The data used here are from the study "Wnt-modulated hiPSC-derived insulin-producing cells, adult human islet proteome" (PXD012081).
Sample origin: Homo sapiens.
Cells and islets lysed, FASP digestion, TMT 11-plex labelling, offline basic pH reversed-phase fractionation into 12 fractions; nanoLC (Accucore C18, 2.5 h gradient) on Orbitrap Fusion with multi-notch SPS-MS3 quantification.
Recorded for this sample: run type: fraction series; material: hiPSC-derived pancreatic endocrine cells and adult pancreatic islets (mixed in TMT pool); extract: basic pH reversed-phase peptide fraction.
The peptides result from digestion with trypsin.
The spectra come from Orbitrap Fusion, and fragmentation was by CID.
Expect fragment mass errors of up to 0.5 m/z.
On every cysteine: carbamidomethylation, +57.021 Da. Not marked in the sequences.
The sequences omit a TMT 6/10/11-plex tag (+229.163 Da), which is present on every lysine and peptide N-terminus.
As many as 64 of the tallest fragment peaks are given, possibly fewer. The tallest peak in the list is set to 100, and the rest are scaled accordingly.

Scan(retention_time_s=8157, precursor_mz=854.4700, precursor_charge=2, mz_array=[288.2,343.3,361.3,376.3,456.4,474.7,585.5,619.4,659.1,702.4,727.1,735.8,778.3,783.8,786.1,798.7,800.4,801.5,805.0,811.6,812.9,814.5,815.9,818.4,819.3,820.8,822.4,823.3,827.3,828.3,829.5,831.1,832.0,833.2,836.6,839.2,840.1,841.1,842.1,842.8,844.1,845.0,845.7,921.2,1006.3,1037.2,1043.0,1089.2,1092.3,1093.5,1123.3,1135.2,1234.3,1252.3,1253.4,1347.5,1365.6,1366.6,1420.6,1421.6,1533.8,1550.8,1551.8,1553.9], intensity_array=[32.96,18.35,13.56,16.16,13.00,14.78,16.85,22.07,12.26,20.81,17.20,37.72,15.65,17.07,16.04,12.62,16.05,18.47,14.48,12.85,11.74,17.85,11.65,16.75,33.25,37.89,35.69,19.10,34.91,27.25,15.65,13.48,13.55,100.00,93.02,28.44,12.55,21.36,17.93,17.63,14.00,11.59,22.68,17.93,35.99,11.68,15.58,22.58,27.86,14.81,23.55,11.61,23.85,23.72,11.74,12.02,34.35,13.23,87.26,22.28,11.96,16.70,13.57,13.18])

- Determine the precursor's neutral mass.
  Neutral mass: 1706.925 Da; formula: (m/z − 1.00728) × 2.

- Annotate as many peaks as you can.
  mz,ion
288.2,y2
619.4,y5
1123.3,y9
1252.3,y10
1365.6,y11
343.3,b1
456.4,b2
585.5,b3
1420.6,b10
1533.8,b11
1347.5,y11-18
845.7,precursor-18^2
1253.4,y10 M+1
1366.6,y11 M+1
1421.6,b10 M+1

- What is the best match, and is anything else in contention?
  IIESCQEAFILR
Est. probability: 99%

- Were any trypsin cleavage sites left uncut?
  No, none.

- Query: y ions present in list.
  y2, y5, y9, y10 and y11.

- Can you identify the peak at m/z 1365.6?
  m/z: 1365.6 | Ion: y11 | Description: the last 11 residues (IESCQEAFILR), charge 1+